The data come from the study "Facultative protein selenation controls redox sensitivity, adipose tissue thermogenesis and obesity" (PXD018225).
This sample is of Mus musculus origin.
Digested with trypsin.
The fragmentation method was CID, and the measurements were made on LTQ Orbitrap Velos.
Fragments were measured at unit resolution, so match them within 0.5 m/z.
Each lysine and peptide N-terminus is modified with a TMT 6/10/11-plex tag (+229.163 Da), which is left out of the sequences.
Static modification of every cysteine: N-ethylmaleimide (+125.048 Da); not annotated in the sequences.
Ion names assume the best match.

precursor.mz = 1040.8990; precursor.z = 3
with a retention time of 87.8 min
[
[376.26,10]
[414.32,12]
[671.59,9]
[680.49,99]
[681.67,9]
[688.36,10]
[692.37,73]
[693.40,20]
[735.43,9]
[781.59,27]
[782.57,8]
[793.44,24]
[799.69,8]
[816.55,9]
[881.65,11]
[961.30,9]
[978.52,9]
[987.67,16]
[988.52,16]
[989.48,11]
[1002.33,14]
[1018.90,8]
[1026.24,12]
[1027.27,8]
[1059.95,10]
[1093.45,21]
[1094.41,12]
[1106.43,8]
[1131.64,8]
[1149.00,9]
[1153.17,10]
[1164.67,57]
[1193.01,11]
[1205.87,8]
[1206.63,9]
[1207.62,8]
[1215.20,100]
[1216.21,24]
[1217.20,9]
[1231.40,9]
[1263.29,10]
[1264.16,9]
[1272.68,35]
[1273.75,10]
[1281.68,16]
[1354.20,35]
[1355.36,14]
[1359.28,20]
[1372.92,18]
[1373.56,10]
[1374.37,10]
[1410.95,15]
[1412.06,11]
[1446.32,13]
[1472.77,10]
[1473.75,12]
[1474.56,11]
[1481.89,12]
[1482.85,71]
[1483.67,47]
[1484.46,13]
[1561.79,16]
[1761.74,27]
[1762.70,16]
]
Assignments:
376.26 → y1 +K
688.36 → y4 +QAL
816.55 → y5 +Q
1561.79 → y9
781.59 → y9²⁺
1164.67 → y15²⁺
1215.20 → y16²⁺ +T
1272.68 → y17²⁺ +D
1354.20 → y18²⁺ +Y
1410.95 → y19²⁺ +I
414.32 → b2 +AI
692.37 → b4 +YD
793.44 → b5 +T
1231.40 → b8 +PCI
1059.95 → b14²⁺
1153.17 → b15²⁺ +W
1372.92 → b19²⁺
1205.87 → y16-H2O²⁺
680.49 → y7²⁺ or b9²⁺
881.65 → y11²⁺ or b13²⁺
1002.33 → y6 or y13²⁺
1761.74 → b13 or y11
693.40 → b4 iso1
Potential peptides:
- AIYDTPCIQAESDKWQQALK, probability 99%
Modifications: only the fixed ones | Formula: C132[13C]12H225N30[15N]3O41S | Matched intensity: 53% | Bonds covered: 11 of 19 | Protein match: 26S proteasome non-ATPase regulatory subunit 12 (Psmd12, Q9D8W5) | Position in protein: 249-268 | Protein's organism: Mus musculus | Order not shown by the fragments: P6-I8, Q9-E11, S12-K14, Q17-L19